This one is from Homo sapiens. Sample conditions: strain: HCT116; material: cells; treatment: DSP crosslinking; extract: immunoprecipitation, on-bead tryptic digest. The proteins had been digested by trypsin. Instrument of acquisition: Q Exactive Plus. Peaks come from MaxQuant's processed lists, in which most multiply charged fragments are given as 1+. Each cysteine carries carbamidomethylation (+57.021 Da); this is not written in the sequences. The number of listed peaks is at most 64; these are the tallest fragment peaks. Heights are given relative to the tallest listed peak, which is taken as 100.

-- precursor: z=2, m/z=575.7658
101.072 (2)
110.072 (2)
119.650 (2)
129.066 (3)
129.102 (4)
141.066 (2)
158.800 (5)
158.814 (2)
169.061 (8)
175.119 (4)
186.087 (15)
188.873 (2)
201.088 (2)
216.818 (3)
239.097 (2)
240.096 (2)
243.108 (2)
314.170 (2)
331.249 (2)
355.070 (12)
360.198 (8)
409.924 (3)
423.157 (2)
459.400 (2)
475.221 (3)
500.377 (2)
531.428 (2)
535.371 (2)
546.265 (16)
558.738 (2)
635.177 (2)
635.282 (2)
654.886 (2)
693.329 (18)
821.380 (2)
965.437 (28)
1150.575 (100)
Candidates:
- GQGSQFADGQR: 99%
Calculated monoisotopic mass: 1149.5163 Da
Error: +0.7 ppm
Share of listed intensity explained: 39%
Protein match: Protein phosphatase 1 regulatory subunit 15A (PPP1R15A, O75807)
Position in protein: 129-139
Taxon: Homo sapiens
Neutral mass: 1149.517 Da
Annotated peaks: 101.07 is immonium Q | 169.06 is b2-NH3+ | 175.12 is y1+ | 186.09 is b2+ | 243.11 is b3+ | 360.20 is y3+ | 475.22 is y4+ | 546.27 is y5+ | 693.33 is y6+ | 821.38 is y7+ | 965.44 is y9+